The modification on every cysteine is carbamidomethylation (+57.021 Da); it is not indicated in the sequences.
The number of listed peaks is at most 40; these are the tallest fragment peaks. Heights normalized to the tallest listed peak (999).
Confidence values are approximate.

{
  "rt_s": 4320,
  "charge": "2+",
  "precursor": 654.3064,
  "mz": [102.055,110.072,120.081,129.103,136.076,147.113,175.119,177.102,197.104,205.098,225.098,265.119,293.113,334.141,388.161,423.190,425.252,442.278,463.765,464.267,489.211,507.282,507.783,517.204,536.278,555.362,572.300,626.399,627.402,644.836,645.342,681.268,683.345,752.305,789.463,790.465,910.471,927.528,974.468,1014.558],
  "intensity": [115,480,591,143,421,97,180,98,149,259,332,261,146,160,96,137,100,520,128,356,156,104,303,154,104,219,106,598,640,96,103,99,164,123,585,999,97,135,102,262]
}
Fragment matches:
147.11	y1+ +K
423.19	y3+ +M[+15.9949]E
536.28	y4+ +L
683.35	y5+ +F
974.47	y7+ +YQ
205.10	b2+ +FG
334.14	b3+ +E
129.10	y1-H2O+
910.47	y7-CH4SO+
177.10	a2+
102.06	immonium E
120.08	immonium F
136.08	immonium Y
Plausible peptides:
1) FGEYQFLM[+15.9949]EK - very high, 99%
Chemical formula: C61H86N12O18S
Bond coverage: 6 of 9

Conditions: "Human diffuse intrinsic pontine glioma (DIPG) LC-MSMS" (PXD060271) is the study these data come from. The origin of the sample is Homo sapiens. Whole cell lysates pulled down with anti-Flag affinity gel; eluates run on SDS-PAGE, Coomassie-stained, all bands excised and in-gel digested; LC-MS/MS on Q Exactive HF; proteins searched against human UniProt at 1% FDR. Sample details: material: cells; extract: anti-Flag immunoprecipitation. The digestion used trypsin. For these measurements the instrument was Q Exactive HF and fragmentation was done by HCD.